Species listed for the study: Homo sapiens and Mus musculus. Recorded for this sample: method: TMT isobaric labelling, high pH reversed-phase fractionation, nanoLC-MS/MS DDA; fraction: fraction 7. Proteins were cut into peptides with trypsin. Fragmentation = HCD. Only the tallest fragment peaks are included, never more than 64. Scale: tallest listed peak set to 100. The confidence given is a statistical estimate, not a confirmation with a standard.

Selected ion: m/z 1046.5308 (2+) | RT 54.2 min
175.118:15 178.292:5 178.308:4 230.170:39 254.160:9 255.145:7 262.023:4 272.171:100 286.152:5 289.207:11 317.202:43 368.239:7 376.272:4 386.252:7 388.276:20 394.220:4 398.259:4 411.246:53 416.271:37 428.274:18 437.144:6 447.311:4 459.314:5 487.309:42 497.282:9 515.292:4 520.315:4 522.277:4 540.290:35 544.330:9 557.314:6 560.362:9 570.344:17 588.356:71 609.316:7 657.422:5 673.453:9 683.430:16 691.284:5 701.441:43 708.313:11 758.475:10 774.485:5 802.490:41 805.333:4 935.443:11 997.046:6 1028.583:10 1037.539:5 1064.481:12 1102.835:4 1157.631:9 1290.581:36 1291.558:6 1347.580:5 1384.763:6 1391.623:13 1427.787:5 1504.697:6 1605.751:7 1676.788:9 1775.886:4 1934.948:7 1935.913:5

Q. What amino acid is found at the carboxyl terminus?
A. Residue: arginine (R).

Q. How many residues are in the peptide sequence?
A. A total of 16 residues.

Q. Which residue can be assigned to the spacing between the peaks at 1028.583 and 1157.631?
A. The two peaks differ by 129.048; this matches glutamate (E), residue mass 129.043.

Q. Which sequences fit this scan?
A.
- (tmt)-SVATITPEELNC(triox)ERPR [0.90]

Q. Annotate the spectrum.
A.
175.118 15 y1
178.292 5 none
178.308 4 none
230.170 39 cleaved tag
254.160 9 y2-18
255.145 7 y2-17
262.023 4 none
272.171 100 y2
286.152 5 int ER
289.207 11 a1
317.202 43 b1
368.239 7 none
376.272 4 none
386.252 7 none
388.276 20 a2
394.220 4 none
398.259 4 b2-18
411.246 53 y3-17
416.271 37 b2
428.274 18 y3
437.144 6 int C(triox)ER
447.311 4 none
459.314 5 a3
487.309 42 b3
497.282 9 none
515.292 4 none
520.315 4 none
522.277 4 none
540.290 35 y4-17
544.330 9 none
557.314 6 y4
560.362 9 a4
570.344 17 b4-18
588.356 71 b4
609.316 7 none
657.422 5 none
673.453 9 none
683.430 16 b5-18
691.284 5 y5-17
701.441 43 b5
708.313 11 y5
758.475 10 none
774.485 5 none
802.490 41 b6
805.333 4 y6-17
935.443 11 y7
997.046 6 none
1028.583 10 b8
1037.539 5 p-18^2
1064.481 12 y8
1102.835 4 none
1157.631 9 b9
1290.581 36 y10
1291.558 6 none
1347.580 5 none
1384.763 6 b11
1391.623 13 y11
1427.787 5 none
1504.697 6 y12
1605.751 7 y13
1676.788 9 y14
1775.886 4 y15
1934.948 7 none
1935.913 5 none

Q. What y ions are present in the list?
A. y1, y2, y3, y4, y5, y7, y8, y10, y11, y12, y13, y14 and y15.

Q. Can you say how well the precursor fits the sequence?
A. theoretical_mz=1046.5307; error=+0.1 ppm.

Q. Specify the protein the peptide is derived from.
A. Peroxidasin homolog (PXDN, Q92626, Homo sapiens), residues 232 to 247 (shared; other genes: 1).

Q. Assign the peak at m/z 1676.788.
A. At m/z 1676.788 the ion is y14, which denotes the last 14 residues (ATITPEELNCERPR), charge 1+.